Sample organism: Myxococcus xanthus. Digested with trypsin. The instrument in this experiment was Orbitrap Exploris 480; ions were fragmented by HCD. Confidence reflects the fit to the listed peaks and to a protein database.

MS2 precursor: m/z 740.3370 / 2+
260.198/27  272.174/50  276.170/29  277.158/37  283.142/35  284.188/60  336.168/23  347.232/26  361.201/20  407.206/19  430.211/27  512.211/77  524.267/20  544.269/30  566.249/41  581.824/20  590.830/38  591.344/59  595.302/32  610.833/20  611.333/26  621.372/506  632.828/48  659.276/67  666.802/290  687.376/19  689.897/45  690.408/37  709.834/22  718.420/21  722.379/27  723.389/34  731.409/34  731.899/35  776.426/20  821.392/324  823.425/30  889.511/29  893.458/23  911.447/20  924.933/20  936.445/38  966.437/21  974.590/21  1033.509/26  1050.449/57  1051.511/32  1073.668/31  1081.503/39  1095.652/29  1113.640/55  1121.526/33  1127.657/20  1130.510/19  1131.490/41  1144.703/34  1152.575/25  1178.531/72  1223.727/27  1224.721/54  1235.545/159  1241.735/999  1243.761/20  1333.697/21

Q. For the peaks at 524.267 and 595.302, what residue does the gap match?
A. The two peaks differ by 71.035; this matches alanine (A), residue mass 71.037.

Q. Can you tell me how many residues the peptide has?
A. It has 13 residues.

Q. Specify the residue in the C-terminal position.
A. Arginine, R.

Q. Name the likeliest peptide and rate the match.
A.
1) FPGGANDPEAYWR | 0.99

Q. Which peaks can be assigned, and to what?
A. internal PGGA (283.142) | y2 (361.201) | b5 (430.211) | internal PGGAND (512.211) | y3 (524.267) | y4 (595.302) | b7 (659.276) | y12^2 (666.802) | y6 (821.392) | y8 (1050.449) | y10 (1178.531) | y11 (1235.545)
Probable second peptide in the scan: THPAVNRLPFSLK (2+), giving y2 (260.198) | b3 (336.168) | y3 (347.232) | b4 (407.206) | y11 (1241.735)